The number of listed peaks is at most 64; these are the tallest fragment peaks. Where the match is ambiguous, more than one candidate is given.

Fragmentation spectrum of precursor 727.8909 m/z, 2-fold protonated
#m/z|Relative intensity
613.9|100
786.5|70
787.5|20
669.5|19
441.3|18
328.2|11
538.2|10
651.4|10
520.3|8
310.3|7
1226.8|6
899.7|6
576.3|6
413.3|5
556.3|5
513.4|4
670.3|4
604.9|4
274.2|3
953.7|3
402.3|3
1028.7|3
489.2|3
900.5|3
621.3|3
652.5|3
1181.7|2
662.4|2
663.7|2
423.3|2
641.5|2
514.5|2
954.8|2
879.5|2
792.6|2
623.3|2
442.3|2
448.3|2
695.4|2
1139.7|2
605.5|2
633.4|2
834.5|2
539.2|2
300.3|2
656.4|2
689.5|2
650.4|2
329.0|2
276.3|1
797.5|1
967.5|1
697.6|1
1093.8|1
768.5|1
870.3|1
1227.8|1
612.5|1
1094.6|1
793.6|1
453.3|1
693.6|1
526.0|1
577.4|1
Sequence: EVPTEIPLSSKPSA
ID confidence: 0.99
Modified residues: none; Monoisotopic mass: 1453.7664 Da; Bond coverage: 9 of 13; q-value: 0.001; Measured neutral mass: 1453.767 Da; Peptide ends: one end was not made by the enzyme; Order not shown by the fragments: P3-T4, P7-L8, P12-A14
Matched peaks: y3 = 274.2, y4 = 402.3, y9-H2O++ = 441.3, y5 = 489.2, b5-H2O = 538.2, b5-H2O 13C = 539.2, b5 = 556.3, y6 = 576.3, y6 13C = 577.4, y12++ = 613.9, a6 = 641.5, b6-H2O = 651.4, b6-H2O 13C = 652.5, y13++ = 663.7, b6 = 669.5, y8 = 786.5, y8 13C = 787.5, b8 = 879.5, y9 = 899.7, y9 13C = 900.5, y10 = 1028.7, b11 = 1181.7, y12 = 1226.8, y12 13C = 1227.8

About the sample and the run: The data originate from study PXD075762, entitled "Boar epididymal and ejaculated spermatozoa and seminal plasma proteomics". Sample species: Sus scrofa domesticus. Proteins were subjected to digestion with trypsin. Which instrument and fragmentation? LTQ Orbitrap Velos and CID. Fragment tolerance: 0.5 m/z.